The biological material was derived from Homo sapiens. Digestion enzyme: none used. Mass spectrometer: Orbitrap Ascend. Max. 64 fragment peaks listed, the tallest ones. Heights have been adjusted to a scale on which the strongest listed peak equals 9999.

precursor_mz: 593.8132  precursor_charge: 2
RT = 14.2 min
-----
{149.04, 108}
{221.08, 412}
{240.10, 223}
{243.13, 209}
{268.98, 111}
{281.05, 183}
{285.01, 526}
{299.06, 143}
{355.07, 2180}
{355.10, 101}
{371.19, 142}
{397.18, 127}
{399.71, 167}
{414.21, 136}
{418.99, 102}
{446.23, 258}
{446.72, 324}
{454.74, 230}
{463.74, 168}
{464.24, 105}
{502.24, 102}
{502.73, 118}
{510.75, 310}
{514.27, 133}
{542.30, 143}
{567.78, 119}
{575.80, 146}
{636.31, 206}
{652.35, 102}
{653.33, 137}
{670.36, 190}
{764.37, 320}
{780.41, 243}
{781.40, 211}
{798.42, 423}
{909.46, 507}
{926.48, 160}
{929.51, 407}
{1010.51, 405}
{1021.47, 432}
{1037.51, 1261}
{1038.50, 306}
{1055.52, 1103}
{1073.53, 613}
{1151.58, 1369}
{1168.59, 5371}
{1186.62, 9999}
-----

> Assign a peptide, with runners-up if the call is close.
QERKQQQEL
Confidence: 0.99

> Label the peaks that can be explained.
b2-H2O 240.10 | y2-H2O 243.13 | y3-H2O 371.19 | b3-NH3 397.18 | b6²⁺ 399.71 | b3 414.21 | b7-H2O²⁺ 454.74 | b7²⁺ 463.74 | b4 542.30 | b5-H2O 652.35 | b5-NH3 653.33 | b5 670.36 | b6-H2O 780.41 | b6-NH3 781.40 | b6 798.42 | b7-NH3 909.46 | b7 926.48 | y7 929.51 | b8-H2O 1037.51 | b8-NH3 1038.50 | b8 1055.52 | precursor 1186.62